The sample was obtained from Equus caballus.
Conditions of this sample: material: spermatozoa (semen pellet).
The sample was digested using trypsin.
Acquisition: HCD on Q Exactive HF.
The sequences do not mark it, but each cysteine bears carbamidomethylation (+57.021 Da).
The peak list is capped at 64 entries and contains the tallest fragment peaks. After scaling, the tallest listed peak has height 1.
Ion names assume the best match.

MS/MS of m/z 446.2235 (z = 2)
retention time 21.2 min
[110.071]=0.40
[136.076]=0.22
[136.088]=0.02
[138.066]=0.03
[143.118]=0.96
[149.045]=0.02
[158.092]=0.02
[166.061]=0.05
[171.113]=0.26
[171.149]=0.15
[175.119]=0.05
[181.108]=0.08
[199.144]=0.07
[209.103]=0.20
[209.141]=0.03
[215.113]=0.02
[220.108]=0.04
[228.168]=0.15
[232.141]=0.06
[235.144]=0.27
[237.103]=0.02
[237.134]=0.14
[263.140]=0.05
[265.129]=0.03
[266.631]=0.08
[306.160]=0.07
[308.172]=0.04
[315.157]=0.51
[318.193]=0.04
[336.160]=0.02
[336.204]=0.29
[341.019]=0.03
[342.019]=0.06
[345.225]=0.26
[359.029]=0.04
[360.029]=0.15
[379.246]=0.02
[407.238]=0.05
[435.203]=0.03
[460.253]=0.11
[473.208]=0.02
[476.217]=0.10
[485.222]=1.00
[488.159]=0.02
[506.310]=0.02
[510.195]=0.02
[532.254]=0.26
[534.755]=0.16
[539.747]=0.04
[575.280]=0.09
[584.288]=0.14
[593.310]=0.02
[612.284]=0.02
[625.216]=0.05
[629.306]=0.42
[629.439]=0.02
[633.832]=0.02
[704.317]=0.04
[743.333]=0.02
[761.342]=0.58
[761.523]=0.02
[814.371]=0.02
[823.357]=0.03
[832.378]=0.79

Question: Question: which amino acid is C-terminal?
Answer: Arginine, i.e. R.

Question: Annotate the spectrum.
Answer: 175.119 y1 +R | 306.160 y2 +M | 435.203 y3 +E | 532.254 y4 +P | 266.631 y4++ | 629.306 y5 +P | 315.157 y5++ | 263.140 b2 +YV | 158.092 y1-NH3 | 612.284 y5-NH3 | 235.144 a2 | 136.076 immonium Y

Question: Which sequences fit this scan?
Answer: YVPPEMR
Confidence: 99%
Not ruled out: none found

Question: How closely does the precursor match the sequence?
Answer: +0.5 ppm, based on a calculated m/z of 446.2233.

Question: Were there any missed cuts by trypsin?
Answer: Zero missed sites.

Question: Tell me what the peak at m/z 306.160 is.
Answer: You are looking at y2 at m/z 306.160, which corresponds to the last 2 residues (MR), charge 1+.

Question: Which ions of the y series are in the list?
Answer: y1, y2, y3, y4 and y5.